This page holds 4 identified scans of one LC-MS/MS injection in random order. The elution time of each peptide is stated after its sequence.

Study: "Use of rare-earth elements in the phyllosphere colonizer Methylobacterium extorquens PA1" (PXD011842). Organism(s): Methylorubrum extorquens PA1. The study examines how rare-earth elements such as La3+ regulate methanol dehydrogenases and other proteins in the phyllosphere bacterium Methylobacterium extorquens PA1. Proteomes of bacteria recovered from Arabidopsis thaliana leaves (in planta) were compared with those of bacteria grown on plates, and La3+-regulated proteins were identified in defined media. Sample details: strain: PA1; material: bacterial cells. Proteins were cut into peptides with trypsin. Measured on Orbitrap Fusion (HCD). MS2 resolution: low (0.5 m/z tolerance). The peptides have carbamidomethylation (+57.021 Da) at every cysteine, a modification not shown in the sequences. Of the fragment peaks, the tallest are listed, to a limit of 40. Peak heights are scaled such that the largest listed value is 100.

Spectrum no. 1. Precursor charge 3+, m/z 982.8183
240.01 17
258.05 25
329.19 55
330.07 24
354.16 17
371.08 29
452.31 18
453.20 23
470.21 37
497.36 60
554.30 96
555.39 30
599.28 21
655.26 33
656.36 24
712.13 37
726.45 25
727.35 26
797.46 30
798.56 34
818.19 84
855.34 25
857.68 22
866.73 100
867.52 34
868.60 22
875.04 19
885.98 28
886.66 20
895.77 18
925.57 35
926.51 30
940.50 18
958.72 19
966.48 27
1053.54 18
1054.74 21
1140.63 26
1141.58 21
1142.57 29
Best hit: QELVVCTEQAGPPPAGTASGAGAAATGPAPGR
Match probability: 0.99
Interpreted peaks:
mz,ion
866.73,y21²⁺
554.30,y6
818.19,y20²⁺ or b16²⁺
497.36,y5
329.19,y3
470.21,b4
925.57,y11
655.26,y7
555.39,y6 M+1
797.46,y9
371.08,b3
885.98,y22-H2O²⁺
1140.63,y14
258.05,b2
726.45,y8
453.20,b4-NH3
857.68,y21-H2O²⁺
1141.58,y14 M+1
1053.54,y13
452.31,b4-H2O
354.16,b3-NH3
240.01,b2-H2O
Retention time: 54.8 min

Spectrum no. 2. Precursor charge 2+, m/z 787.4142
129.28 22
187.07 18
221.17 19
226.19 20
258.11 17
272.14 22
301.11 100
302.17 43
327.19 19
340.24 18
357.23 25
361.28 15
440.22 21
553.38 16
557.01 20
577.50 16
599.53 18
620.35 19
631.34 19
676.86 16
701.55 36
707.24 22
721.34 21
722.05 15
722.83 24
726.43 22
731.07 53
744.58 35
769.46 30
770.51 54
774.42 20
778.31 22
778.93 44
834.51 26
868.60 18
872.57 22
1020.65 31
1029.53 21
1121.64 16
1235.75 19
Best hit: LPQNTSVLTSGDVSR
Match probability: 0.99
Interpreted peaks:
mz,ion
731.07,y14²⁺
1020.65,y10
834.51,y8
778.31,precursor-H2O²⁺
721.34,y7
1235.75,y12
620.35,y6
1121.64,y11
361.28,y3
Retention time: 45.5 min

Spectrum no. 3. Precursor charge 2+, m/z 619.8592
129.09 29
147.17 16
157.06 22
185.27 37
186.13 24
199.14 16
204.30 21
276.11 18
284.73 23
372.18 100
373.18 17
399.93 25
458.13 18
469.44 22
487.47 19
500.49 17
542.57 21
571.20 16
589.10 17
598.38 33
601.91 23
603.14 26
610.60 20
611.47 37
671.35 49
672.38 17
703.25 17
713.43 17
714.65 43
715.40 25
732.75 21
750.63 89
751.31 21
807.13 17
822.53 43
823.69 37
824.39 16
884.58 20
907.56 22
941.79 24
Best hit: LALGNVEAVPAGK
Match probability: 0.99
Interpreted peaks:
mz,ion
372.18,y4
750.63,b8-H2O
671.35,y7
185.27,b2
941.79,y10
469.44,b5
542.57,y6
204.30,y2
884.58,y9
373.18,y4 M+1
672.38,y7 M+1
147.17,y1
Retention time: 51.6 min

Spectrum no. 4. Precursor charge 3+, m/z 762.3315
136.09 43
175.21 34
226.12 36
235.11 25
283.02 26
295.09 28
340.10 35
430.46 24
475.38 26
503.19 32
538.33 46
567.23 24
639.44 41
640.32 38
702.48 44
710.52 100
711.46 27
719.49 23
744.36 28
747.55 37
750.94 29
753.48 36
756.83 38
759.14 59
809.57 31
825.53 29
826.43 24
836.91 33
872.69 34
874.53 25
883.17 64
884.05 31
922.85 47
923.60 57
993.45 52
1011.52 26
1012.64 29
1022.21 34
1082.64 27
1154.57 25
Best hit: ENGGYM[+15.9949]TPHEAAGEDATYISR
Match probability: 0.99
Interpreted peaks:
mz,ion
710.52,y6 or y13²⁺
883.17,y16²⁺
759.14,y14²⁺
538.33,y4
136.09,imm(Y)
639.44,y5
226.12,b2-H2O
175.21,y1
809.57,y15²⁺
1012.64,b19²⁺ or y19-H2O²⁺
825.53,y7
1082.64,y10
1011.52,y9
874.53,b17²⁺
719.49,y20³⁺
Retention time: 38.1 min